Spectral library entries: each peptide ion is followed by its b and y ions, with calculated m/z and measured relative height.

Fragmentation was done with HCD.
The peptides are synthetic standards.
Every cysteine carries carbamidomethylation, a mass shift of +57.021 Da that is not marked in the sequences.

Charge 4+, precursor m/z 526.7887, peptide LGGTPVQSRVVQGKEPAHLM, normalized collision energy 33
150.058; 16 = y1,
171.113; 21 = b2,
228.134; 10 = b3,
263.142; 13 = y2,
329.182; 4 = b4,
400.201; 7 = y3,
413.218; 2 = y7^2,
426.235; 2 = b5,
441.729; 3 = y8^2,
498.285; 2 = b10^2,
505.758; 2 = y9^2,
527.284; 7 = y14^3,
555.292; 8 = y10^2,
560.307; 2 = y15^3,
568.291; 17 = y5,
592.658; 100 = y16^3,
611.849; 1 = b12^2,
614.671; 5 = b18^3,
626.340; 6 = y17^3,
645.347; 7 = y18^3,
652.366; 3 = b19^3,
664.355; 12 = y19^3,
682.877; 1 = y12^2,
697.334; 4 = y6,
726.393; 10 = y13^2,
790.422; 27 = y14^2,
825.429; 2 = y7,
839.956; 13 = y15^2,
882.450; 7 = y8,
888.483; 35 = y16^2,
896.495; 2 = b9,
1010.509; 2 = y9,
1109.577; 2 = y10

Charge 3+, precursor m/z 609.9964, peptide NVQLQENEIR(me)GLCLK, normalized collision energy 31
147.113; 10 = y1,
214.119; 34 = b2,
260.197; 8 = y2,
342.177; 23 = b3,
420.228; 11 = y3,
437.271; 10 = y7^2,
455.261; 3 = b4,
501.792; 3 = y8^2,
558.813; 16 = y9^2,
590.333; 7 = y5,
623.335; 32 = y10^2,
687.364; 60 = y11^2,
743.906; 100 = y12^2,
760.450; 6 = y6,
807.935; 91 = y13^2,
857.469; 3 = y14^2,
873.534; 5 = y7,
1002.576; 3 = y8,
1116.619; 7 = y9,
1245.662; 9 = y10,
1373.721; 5 = y11

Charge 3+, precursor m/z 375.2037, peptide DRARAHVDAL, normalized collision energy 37
132.102; 27 = y1,
203.139; 4 = y2,
250.140; 7 = b4^2,
272.135; 3 = b2,
285.659; 5 = b5^2,
354.188; 65 = b6^2,
403.723; 36 = b7^2,
417.234; 2 = y4,
461.236; 100 = b8^2,
496.755; 1 = b9^2,
499.274; 1 = b4,
554.293; 5 = y5,
570.311; 6 = b5,
707.370; 2 = b6

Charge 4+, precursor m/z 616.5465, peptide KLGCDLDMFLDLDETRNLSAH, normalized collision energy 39
156.077; 100 = y1,
227.114; 17 = y2,
230.123; 2 = b4^2,
242.186; 2 = b2,
299.208; 2 = b3,
314.146; 8 = y3,
399.714; 4 = y7^2,
459.238; 3 = b4,
464.236; 5 = y8^2,
521.749; 8 = y9^2,
541.273; 2 = y5,
574.265; 19 = b5,
578.291; 15 = y10^2,
635.805; 21 = y11^2,
687.349; 6 = b6,
692.347; 14 = y12^2,
697.374; 2 = y6,
765.881; 5 = y13^2,
798.422; 7 = y7,
802.376; 34 = b7,
927.464; 5 = y8,
933.417; 17 = b8,
1042.491; 9 = y9,
1080.485; 6 = b9,
1155.575; 3 = y10,
1270.602; 4 = y11

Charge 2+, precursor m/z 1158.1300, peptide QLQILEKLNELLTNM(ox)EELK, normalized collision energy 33
147.113; 9 = y1,
242.150; 53 = b2,
260.197; 28 = y2,
370.208; 100 = b3,
389.239; 14 = y3,
483.293; 51 = b4,
518.282; 17 = y4,
596.377; 17 = b5,
665.317; 7 = y5,
725.419; 23 = b6,
779.360; 35 = y6,
880.408; 49 = y7,
966.598; 30 = b8,
993.492; 30 = y8,
1028.535; 9 = b17^2,
1037.559; 7 = y17^2,
1106.576; 20 = y9,
1235.619; 7 = y10,
1322.768; 9 = b11,
1349.662; 29 = y11,
1462.746; 26 = y12,
1590.841; 15 = y13

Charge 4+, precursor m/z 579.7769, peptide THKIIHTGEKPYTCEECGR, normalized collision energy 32
175.119; 7 = y1,
232.140; 6 = y2,
239.114; 100 = b2,
365.722; 27 = b6^2,
367.209; 8 = b3,
392.171; 22 = y3,
480.293; 9 = b4,
521.214; 41 = y4,
586.229; 20 = y9^2,
650.256; 51 = y5,
650.633; 6 = y16^3,
693.331; 45 = y17^3,
743.308; 21 = y12^2,
793.832; 64 = y13^2,
810.287; 52 = y6,
862.362; 22 = y14^2,
911.335; 41 = y7,
918.904; 10 = y15^2,
1074.398; 12 = y8,
1171.451; 61 = y9

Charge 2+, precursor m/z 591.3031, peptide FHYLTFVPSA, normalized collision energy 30
177.087; 8 = y2,
274.140; 100 = y3,
285.135; 10 = b2,
373.208; 3 = y4,
448.198; 13 = b3,
561.282; 5 = b4,
662.330; 7 = b5,
809.398; 18 = b6,
908.466; 26 = b7

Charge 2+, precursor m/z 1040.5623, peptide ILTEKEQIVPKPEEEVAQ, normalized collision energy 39
147.076; 64 = y1,
218.114; 47 = y2,
227.175; 100 = b2,
328.223; 39 = b3,
457.266; 16 = b4,
563.293; 6 = y10^2,
585.361; 18 = b5,
714.403; 56 = b6,
801.362; 39 = y7,
842.462; 56 = b7,
929.457; 12 = y8,
955.546; 21 = b8,
1026.510; 36 = y9,
1054.614; 23 = b9,
1125.579; 13 = y10

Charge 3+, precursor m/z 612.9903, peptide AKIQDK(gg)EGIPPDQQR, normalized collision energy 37
175.119; 6 = y1,
200.139; 10 = b2,
303.178; 1 = y2,
313.223; 5 = b3,
322.162; 18 = y5^2,
370.688; 52 = y6^2,
431.236; 25 = y3,
441.282; 2 = b4,
546.263; 16 = y4,
556.309; 7 = b5,
643.316; 71 = y5,
740.369; 100 = y6,
853.453; 2 = y7,
910.474; 5 = y8,
927.489; 2 = b7,
984.511; 5 = b8,
1097.595; 5 = b9

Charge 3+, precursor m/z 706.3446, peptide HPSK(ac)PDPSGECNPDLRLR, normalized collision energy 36
175.119; 6 = y1,
235.119; 42 = b2,
279.198; 12 = y4^2,
288.203; 1 = y2,
492.257; 1 = b4,
522.274; 5 = y8^2,
557.388; 9 = y4,
615.306; 1 = y10^2,
704.336; 2 = b6,
707.349; 100 = y12^2,
764.862; 2 = y13^2,
769.468; 1 = y6,
813.389; 16 = y14^2,
898.441; 5 = y15^2,
941.957; 6 = y16^2,
990.484; 10 = y17^2